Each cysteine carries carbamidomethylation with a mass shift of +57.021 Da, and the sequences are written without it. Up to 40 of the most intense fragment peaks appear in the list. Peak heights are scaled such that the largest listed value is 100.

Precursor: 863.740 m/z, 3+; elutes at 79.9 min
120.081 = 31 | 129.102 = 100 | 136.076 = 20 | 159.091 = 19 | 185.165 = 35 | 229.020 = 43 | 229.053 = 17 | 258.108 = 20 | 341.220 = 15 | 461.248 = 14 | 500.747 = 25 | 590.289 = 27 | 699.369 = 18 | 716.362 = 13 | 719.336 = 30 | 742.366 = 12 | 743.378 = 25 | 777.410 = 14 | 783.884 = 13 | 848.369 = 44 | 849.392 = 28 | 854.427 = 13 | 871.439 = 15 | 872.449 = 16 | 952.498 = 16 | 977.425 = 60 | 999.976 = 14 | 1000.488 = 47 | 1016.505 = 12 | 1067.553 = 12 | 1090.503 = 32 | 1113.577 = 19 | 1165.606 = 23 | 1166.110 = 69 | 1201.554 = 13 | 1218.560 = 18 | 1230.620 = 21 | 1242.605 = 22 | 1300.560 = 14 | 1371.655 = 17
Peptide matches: {"KMQQNIQELEEQLEEEESARQ": "confident"}
Modified residues: none
Bonds covered: 12 of 20
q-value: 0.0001
Species: Homo sapiens
Precursor neutral mass: 2588.198 Da
Peaks accounted for: 461.248: y4; 590.289: y5; 719.336: y6; 848.369: y7; 977.425: y8; 1090.503: y9; 1218.560: y10; 743.378: b6; 871.439: b7; 1000.488: b8; 500.747: b8^2+; 1113.577: b9; 1242.605: b10; 1371.655: b11; 1201.554: y10-NH3; 854.427: b7-NH3; 258.108: QE internal; 872.449: b7 M+1

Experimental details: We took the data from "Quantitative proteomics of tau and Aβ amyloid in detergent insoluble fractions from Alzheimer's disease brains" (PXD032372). Source organism: Homo sapiens. Recorded for this sample: material: frontal cortex; clinical group: Alzheimer's disease. The enzyme used for digestion was Lys-N. Instrument and fragmentation method: Orbitrap Eclipse, HCD.